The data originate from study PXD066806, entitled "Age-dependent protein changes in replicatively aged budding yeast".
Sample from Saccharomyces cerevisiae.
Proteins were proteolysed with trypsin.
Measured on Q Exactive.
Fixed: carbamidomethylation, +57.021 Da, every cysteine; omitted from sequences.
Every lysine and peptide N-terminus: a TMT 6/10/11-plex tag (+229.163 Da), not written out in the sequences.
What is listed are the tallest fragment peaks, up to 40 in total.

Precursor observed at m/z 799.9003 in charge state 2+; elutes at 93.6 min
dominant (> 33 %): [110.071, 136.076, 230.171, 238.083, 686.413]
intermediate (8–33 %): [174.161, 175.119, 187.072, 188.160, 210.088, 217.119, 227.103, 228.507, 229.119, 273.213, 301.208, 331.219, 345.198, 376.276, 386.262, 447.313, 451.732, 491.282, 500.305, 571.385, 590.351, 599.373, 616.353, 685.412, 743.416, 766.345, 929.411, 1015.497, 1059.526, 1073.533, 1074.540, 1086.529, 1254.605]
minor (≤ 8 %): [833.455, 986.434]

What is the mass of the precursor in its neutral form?
It comes to 1597.786 Da, via (m/z − 1.00728) × 2.

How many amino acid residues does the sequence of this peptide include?
11 residues in total.

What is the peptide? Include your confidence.
DYEEYGPEIVR (99%)

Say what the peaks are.
imm. Y at 136.08, y1 at 175.12, cleaved tag at 230.17, b1 at 345.20, b4 at 766.35, y7 at 833.46, b5 at 929.41, b6 at 986.43, y9-18 at 1073.53, y10 at 1254.61

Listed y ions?
y1, y7 and y10.